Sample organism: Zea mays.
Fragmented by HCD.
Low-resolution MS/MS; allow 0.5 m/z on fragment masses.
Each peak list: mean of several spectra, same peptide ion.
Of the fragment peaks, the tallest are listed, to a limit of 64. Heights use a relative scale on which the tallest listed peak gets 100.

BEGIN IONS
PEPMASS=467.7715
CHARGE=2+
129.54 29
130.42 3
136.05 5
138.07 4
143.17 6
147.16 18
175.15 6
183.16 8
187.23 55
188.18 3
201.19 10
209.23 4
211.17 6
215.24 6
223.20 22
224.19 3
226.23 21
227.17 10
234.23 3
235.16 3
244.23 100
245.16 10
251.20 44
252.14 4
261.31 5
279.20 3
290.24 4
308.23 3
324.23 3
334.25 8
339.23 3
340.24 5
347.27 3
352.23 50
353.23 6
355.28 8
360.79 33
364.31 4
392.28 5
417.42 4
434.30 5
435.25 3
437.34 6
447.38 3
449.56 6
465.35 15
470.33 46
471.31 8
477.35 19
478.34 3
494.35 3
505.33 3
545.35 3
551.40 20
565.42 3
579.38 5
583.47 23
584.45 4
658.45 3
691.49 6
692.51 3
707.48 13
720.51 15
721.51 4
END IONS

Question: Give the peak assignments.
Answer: 147.16 = y_1 | 187.23 = a_2 | 215.24 = b_2 | 226.23 = y_2-18 | 244.23 = y_2 | 324.23 = a_3 | 334.25 = b_3-18 | 352.23 = b_3 | 353.23 = b_3 M+1 | 355.28 = y_3-18 | 360.79 = y_6^2 | 437.34 = a_4 | 447.38 = b_4-18 | 465.35 = b_4 | 470.33 = y_4 | 471.31 = y_4 M+1 | 565.42 = y_5-18 | 583.47 = y_5 | 584.45 = y_5 M+1 | 691.49 = b_6 | 692.51 = b_6 M+1 | 720.51 = y_6 | 721.51 = y_6 M+1

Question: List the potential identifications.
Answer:
  TLHLPEPK (prob. 0.99)

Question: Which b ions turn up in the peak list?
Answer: b2, b3, b4 and b6.

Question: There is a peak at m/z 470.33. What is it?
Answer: Peak at m/z 470.33, assigned y_4: the last 4 residues (PEPK), charge 1+.

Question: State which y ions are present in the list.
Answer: y1, y2, y4, y5 and y6.